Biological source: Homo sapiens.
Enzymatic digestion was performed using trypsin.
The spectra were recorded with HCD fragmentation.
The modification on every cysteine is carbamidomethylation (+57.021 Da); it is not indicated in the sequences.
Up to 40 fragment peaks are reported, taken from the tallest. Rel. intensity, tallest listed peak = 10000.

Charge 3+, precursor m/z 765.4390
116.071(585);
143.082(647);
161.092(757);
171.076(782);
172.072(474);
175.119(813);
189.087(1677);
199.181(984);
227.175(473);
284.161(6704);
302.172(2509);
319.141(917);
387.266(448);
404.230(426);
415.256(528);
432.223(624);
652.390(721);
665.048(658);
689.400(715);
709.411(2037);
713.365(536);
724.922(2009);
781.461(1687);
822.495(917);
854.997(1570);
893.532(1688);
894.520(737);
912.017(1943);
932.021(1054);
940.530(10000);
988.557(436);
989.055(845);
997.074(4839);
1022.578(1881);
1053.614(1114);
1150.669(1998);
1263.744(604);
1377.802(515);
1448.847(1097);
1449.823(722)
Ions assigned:
175.119  y1
652.390  y5
709.411  y6
822.495  y7
893.532  y8
1022.578  y9
1150.669  y10
1263.744  y11
1377.802  y12
689.400  y12 2+
1448.847  y13
724.922  y13 2+
781.461  y14 2+
854.997  y15 2+
912.017  y16 2+
940.530  y17 2+
997.074  y18 2+
665.048  y18 3+
1053.614  y19 2+
189.087  b2
302.172  b3
415.256  b4
932.021  y17-NH3 2+
988.557  y18-NH3 2+
171.076  b2-H2O
284.161  b3-H2O
161.092  a2
172.072  internal-GN
199.181  internal-II-CO
227.175  internal-II
319.141  internal-GNF
432.223  internal-IGNF
989.055  y18-NH3 2+ 13C
Match: STIIGNFIANLKEALGHQVIR - high, 99%
Calculated monoisotopic mass: 2293.2906 Da | Error: +2.0 ppm | Share of listed intensity explained: 93% | Protein match: Probable arginine--tRNA ligase, mitochondrial (RARS2, Q5T160) | Protein's organism: Homo sapiens